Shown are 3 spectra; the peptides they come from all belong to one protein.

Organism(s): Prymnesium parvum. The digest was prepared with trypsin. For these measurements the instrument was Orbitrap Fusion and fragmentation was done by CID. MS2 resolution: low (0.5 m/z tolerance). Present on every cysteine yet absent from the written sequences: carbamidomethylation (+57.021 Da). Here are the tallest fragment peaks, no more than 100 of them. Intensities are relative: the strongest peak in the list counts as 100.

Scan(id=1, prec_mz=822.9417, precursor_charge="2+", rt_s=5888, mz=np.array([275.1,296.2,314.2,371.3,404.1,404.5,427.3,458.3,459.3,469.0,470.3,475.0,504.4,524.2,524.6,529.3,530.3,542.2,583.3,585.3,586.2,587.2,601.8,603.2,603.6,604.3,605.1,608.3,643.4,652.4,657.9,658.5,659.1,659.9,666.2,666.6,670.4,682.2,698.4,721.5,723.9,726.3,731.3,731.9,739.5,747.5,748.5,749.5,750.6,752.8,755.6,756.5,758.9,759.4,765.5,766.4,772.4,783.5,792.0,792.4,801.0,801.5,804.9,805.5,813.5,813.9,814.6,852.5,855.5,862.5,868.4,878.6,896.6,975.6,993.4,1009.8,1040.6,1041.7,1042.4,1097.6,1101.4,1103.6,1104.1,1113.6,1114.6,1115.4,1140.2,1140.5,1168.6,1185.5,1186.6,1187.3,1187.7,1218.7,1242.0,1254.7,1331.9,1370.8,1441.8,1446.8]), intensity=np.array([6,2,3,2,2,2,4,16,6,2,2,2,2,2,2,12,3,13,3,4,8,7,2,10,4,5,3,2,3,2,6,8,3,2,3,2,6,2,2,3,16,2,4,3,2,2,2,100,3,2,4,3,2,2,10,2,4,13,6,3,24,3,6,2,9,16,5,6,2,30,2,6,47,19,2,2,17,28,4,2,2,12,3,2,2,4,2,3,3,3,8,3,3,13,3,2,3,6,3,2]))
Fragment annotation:
  275.1 y3
  749.5 y7
  862.5 y8
  975.6 y9
  1103.6 y10
  1218.7 y11
  1331.9 y12
  666.6 y12^2
  1446.8 y13
  723.9 y13^2
  314.2 b3
  427.3 b4
  542.2 b5
  670.4 b6
  783.5 b7
  896.6 b8
  1370.8 b12
  1441.8 b13
  296.2 b3-18
  765.5 b7-18
  878.6 b8-18
  813.9 precursor-18^2
  750.6 y7 M+1
Putative peptide: TPDLDKLIPTFEAGK
Reliability: high
Other contenders: nothing close

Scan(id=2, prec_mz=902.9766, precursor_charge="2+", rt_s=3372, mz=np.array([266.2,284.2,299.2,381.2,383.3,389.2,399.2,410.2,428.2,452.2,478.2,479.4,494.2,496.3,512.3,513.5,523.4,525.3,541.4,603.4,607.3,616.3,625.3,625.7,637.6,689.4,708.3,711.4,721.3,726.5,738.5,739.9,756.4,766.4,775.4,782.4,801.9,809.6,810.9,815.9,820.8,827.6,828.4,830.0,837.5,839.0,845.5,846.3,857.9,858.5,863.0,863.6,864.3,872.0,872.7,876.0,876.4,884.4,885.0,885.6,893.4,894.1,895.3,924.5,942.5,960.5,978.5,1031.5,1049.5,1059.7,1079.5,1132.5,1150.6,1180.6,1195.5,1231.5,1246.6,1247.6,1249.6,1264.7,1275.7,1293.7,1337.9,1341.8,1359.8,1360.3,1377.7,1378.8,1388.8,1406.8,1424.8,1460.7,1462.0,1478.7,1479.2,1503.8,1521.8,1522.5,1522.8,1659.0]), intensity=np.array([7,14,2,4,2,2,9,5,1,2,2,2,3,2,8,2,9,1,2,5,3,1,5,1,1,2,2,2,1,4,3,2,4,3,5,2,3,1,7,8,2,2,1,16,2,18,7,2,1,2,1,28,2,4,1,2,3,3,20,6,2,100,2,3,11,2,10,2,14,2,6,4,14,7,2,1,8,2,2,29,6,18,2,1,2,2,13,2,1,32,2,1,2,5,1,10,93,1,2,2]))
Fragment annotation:
  284.2 y2
  399.2 y3
  512.3 y4
  625.3 y5
  726.5 y6
  863.6 y7
  978.5 y8
  1049.5 y9
  1150.6 y10
  1264.7 y11
  1377.7 y12
  689.4 y12^2
  1478.7 y13
  739.9 y13^2
  775.4 y14^2
  810.9 y15^2
  756.4 b8
  942.5 b10
  1079.5 b11
  1180.6 b12
  1293.7 b13
  1406.8 b14
  1521.8 b15
  830.0 b16^2
  266.2 y2-18
  381.2 y3-18
  494.2 y4-18
  607.3 y5-18
  845.5 y7-18
  1031.5 y9-18
  1132.5 y10-18
  1246.6 y11-18
  1359.8 y12-18
  766.4 y14-18^2
  410.2 b5-18
  523.4 b6-18
  738.5 b8-18
  924.5 b10-18
  1275.7 b13-18
  1503.8 b15-18
  894.1 precursor-18^2
  513.5 y4 M+1
  846.3 y7-18 M+1
Putative peptide: LAAATLNTADHTIIDHK
Reliability: high
Other contenders: nothing close

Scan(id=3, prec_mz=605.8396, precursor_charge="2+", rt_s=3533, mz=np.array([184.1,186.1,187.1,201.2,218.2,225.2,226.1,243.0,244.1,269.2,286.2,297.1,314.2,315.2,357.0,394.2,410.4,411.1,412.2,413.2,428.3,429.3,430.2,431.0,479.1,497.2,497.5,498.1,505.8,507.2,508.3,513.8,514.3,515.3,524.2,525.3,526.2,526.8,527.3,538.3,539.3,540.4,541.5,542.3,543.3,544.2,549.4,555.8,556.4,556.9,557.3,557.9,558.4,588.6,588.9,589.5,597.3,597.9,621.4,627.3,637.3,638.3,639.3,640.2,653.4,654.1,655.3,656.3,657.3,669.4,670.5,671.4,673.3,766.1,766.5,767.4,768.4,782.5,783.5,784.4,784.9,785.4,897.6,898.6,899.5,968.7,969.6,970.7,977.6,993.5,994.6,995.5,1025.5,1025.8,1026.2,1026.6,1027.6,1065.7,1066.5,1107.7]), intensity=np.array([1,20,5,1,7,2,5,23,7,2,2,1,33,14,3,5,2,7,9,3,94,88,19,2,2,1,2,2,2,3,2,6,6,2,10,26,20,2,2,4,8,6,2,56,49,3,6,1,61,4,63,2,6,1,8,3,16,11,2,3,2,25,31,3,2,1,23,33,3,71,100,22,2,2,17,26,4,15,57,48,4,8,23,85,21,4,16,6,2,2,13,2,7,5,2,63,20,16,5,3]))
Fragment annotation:
  218.2 y2
  428.3 y4
  556.4 y5
  669.4 y6
  782.5 y7
  897.6 y8
  968.7 y9
  186.1 b2
  243.0 b3
  314.2 b4
  542.3 b6
  655.3 b7
  783.5 b8
  993.5 b10
  538.3 y5-18
  539.3 y5-17
  226.1 b3-17
  297.1 b4-17
  411.1 b5-18
  412.2 b5-17
  524.2 b6-18
  525.3 b6-17
  638.3 b7-17
  766.5 b8-17
  286.2 a4
  514.3 a6
  627.3 a7
  413.2 b5-17 M+1
Putative peptide: NAGADIIQPIAK
Reliability: high
Other contenders: nothing close

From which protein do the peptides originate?
Transketolase (AB1Y20_001619, A0AB34K965).

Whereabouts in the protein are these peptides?
LAAATLNTADHTIIDHK (178-194), TPDLDKLIPTFEAGK (378-392), NAGADIIQPIAK (398-409).

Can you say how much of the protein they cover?
Residues covered: 44; residues in the protein: 697; coverage: 6%.